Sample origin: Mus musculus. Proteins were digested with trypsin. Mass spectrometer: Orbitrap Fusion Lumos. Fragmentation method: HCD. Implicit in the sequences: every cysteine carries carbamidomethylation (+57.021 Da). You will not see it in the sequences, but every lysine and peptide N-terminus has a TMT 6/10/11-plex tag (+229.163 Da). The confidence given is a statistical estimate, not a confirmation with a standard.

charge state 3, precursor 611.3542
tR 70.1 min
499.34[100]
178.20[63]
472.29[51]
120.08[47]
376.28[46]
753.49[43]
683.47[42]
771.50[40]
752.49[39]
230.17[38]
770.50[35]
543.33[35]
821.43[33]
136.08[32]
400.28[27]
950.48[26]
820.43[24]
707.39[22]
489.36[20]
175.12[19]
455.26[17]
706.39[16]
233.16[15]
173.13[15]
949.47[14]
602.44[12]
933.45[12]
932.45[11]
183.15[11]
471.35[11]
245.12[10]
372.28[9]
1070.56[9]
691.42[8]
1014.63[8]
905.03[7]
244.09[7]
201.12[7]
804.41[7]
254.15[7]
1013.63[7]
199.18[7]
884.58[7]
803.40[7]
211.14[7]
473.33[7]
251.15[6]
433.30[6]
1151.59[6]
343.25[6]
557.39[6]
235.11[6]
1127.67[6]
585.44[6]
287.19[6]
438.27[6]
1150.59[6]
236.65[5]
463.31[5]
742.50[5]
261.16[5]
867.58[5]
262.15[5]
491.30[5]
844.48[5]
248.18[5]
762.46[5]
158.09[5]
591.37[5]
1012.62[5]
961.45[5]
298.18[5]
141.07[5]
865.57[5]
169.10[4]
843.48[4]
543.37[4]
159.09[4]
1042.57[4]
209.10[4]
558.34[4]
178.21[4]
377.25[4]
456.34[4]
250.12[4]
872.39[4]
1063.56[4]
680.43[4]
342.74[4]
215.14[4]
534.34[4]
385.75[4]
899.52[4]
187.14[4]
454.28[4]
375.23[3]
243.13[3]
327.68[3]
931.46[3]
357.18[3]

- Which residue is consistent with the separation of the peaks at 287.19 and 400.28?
  It works out to 113.09, which fits leucine or isoleucine (L/I) (residue mass 113.08).

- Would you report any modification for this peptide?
  No, none.

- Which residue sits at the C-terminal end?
  R = arginine.

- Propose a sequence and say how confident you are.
  GLVIASLENYAPLSR (very high)

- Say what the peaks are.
  y_1 (175.12) | y_2 (262.15) | y_3 (375.23) | y_4 (472.29) | y_4²⁺ (236.65) | y_5 (543.33) | y_6 (706.39) | y_7 (820.43) | y_8 (949.47) | b_1 (287.19) | b_2 (400.28) | b_3 (499.34) | b_5 (683.47) | b_6 (770.50) | b_8 (1012.62) | y_1-NH3 (158.09) | y_2-NH3 (245.12) | y_4-H2O (454.28) | y_4-NH3 (455.26) | y_7-NH3 (803.40) | y_8-H2O (931.46) | y_8-NH3 (932.45) | b_6-H2O (752.49) | b_7-H2O (865.57) | a_2 (372.28) | a_3 (471.35) | a_6 (742.50) | AP internal (169.10) | SL-CO internal (173.13) | PL-CO internal (183.15) | SL internal (201.12) | PL internal (211.14) | LE-CO internal (215.14) | YA internal (235.11) | LE internal (243.13) | EN internal (244.09) | PLS internal (298.18) | LEN internal (357.18) | immonium Y (136.08) | tag ion (230.17) | y_8-NH3+i (933.45)

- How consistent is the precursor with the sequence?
  +0.1 ppm, based on a calculated m/z of 611.3542.